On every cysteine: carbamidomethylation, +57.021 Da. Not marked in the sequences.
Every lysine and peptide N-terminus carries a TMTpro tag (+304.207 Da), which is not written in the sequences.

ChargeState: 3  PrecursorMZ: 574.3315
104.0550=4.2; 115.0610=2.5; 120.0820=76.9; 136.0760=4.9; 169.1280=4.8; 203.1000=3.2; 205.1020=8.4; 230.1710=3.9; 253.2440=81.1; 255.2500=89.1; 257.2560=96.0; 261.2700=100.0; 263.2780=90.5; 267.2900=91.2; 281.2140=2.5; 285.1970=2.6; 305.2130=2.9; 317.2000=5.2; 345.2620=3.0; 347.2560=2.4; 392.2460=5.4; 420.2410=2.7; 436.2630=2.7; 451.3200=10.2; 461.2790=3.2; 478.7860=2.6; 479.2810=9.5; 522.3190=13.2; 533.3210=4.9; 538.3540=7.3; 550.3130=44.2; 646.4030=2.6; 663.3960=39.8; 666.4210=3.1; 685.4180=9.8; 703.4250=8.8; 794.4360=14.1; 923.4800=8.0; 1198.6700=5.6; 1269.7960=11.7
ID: SSAIMEIFSK 0.99
Elemental formula: C65[13C]14H131N13[15N]4O22S
Calculated mass: 1719.9726 Da
Precursor error: +0.0 ppm
Bonds covered: 9 of 9
Source protein: LIM domain and actin binding 1 (Lima1, G3HX69)
Residues: 31-40
Explained peaks:
ion	m/z
y1	451.3200
y2	538.3540
y3	685.4180
b1	392.2460
b2	479.2810
b3	550.3130
b4	663.3960
b5	794.4360
b6	923.4800
a3	522.3190
imm(M)	104.0550
imm(F)	120.0820
cleaved tag	305.2130

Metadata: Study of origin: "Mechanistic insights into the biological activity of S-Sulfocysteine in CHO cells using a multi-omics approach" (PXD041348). Material from Cricetulus griseus was analysed. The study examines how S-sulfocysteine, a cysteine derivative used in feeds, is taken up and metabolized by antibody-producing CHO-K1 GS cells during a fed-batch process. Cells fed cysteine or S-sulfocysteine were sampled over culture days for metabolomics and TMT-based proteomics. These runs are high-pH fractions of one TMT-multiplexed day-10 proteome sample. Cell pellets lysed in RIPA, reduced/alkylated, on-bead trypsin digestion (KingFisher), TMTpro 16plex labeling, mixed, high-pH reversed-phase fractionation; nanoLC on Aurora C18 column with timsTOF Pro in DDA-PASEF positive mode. Recorded for this sample: run type: fraction series; strain: CHO-K1 GS; material: cells; extract: tryptic peptides, high pH reversed-phase fraction; fraction: fraction 4. Digest: trypsin. Measurements were performed with timsTOF Pro as the instrument.